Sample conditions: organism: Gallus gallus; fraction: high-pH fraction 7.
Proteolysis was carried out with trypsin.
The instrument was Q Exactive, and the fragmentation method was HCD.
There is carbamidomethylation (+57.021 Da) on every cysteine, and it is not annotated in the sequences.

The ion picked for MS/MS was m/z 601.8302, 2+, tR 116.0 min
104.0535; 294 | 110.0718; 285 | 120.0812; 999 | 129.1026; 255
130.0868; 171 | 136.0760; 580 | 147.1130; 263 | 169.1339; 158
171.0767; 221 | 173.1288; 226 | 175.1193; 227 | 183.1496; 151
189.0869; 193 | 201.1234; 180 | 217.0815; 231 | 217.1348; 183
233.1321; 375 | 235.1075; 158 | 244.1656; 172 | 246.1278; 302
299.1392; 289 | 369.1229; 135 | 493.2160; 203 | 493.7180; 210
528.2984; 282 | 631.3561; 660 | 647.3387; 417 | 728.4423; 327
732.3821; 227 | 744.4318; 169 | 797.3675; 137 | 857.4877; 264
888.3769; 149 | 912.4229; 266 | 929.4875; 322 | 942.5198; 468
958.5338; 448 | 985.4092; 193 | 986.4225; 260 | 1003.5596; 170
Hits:
* FPTEGLANVVR	near certain
Modified residues: none
Monoisotopic mass: 1201.6455 Da
Precursor error: +0.3 ppm
Matched intensity: 24%
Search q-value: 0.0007
Protein match: von Willebrand factor A domain-containing protein 8 (VWA8, A0A8V0XCZ9)
Measured neutral mass: 1201.646 Da
Interpreted peaks:
120.08	immonium F
958.53	y9
728.44	y7
528.30	y10^2
857.49	y8
175.12	y1
217.13	a2